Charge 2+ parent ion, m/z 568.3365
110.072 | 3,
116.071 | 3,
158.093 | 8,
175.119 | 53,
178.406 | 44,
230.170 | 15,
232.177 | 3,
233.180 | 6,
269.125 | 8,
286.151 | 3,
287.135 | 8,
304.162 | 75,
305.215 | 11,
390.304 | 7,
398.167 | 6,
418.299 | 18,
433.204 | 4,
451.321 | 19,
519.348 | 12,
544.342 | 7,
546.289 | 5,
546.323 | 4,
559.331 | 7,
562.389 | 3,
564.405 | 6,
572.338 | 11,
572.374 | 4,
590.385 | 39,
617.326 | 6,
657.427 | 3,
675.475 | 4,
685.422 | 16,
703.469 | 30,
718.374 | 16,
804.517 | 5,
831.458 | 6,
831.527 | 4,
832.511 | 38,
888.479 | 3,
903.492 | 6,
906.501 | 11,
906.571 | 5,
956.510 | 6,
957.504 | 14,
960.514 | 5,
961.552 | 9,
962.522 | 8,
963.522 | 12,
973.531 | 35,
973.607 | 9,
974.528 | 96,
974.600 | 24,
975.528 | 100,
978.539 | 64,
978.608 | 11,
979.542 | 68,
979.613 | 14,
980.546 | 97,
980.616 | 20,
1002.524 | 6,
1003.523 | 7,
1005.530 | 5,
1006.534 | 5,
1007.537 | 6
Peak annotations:
175.119	y1
304.162	y2
433.204	y3
546.289	y4
617.326	y5
718.374	y6
418.299	b1
519.348	b2
590.385	b3
703.469	b4
832.511	b5
961.552	b6
158.093	y1-NH3
286.151	y2-H2O
287.135	y2-NH3
572.374	b3-H2O
390.304	a1
562.389	a3
675.475	a4
804.517	a5
559.331	precursor-H2O^2
305.215	tag ion
Assignment: (tmtpro)-LTALEER
Probability: 75%
Alternatives: (tmtpro)-ITALEER [25%]
Leucine and isoleucine cannot be told apart here.

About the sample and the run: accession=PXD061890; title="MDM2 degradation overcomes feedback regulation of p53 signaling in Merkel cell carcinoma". The material is from Homo sapiens. Protease for the digest: trypsin. The measurements used Orbitrap Fusion Lumos as the mass spectrometer and HCD for fragmentation.